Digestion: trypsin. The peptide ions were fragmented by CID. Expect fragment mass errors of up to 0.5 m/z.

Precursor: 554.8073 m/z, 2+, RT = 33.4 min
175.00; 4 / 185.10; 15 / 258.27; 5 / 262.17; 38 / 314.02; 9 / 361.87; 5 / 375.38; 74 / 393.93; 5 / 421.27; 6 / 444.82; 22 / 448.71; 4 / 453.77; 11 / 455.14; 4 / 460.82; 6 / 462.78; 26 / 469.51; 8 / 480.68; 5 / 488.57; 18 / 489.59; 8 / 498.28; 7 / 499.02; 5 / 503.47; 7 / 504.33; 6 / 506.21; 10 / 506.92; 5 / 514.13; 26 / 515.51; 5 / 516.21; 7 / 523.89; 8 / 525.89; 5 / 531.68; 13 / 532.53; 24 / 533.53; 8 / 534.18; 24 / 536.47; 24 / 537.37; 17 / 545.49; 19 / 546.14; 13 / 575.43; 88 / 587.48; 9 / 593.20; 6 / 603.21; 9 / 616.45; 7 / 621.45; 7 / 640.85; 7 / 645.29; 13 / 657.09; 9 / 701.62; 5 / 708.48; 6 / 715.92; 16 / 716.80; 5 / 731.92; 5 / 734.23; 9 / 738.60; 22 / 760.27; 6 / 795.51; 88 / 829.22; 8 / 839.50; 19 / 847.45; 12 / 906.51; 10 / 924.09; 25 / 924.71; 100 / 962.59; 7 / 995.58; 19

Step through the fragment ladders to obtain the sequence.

Precursor at m/z 554.8073 and 2+, hence neutral mass 1107.600 Da.

y ions read from the C-terminal end; the starting point is water plus a proton (19.018):
y1 175.00: +155.98 = R
y2 262.17: +87.17 = S
y3 375.38: +113.21 = L/I
y4 488.57: +113.19 = L/I
y5 575.43: +86.86 = S
y6 738.60: +163.17 = Y
y7 795.51: +56.91 = G
y8 924.71: +129.20 = E
y9 995.58: +70.87 = A
Subtract the last y ion from the whole peptide (MH+): 113.03 = L/I

b series (read from the N-terminus; start 1.007, a proton):
b2 185.10: +184.09 = a gap that fits A + L/I, or P + S (order open)
b3 314.02: +128.92 = E
b5 534.18: +220.16 = a gap that fits G + Y (order open)
b6 621.45: +87.27 = S
b8 847.45: +226.00 = a gap that fits E + P, or L/I + L/I (order open)
The whole peptide (MH+ - H2O) lies 243.15 above the last b ion, matching a gap that fits D + K/Q, or E + N, or G + W, or R + S (order open)

Peptide: LAEGYSILSR | calculated mass: 1107.592 Da. The mass differences alone cannot distinguish L from I.

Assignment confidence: 99%
Identified fragments: y1+ (175.00), b2+ (185.10), y2+ (262.17), b3+ (314.02), y3+ (375.38), y8++ (462.78), y4+ (488.57), y4+ iso1 (489.59), y9++ (498.28), b5-H2O+ (516.21), b5+ (534.18), prec-H2O++ (546.14), y5+ (575.43), b6-H2O+ (603.21), b6+ (621.45), y6+ (738.60), y7+ (795.51), b8+ (847.45), y8-H2O+ or a9+ (906.51), y8+ (924.71), y9+ (995.58)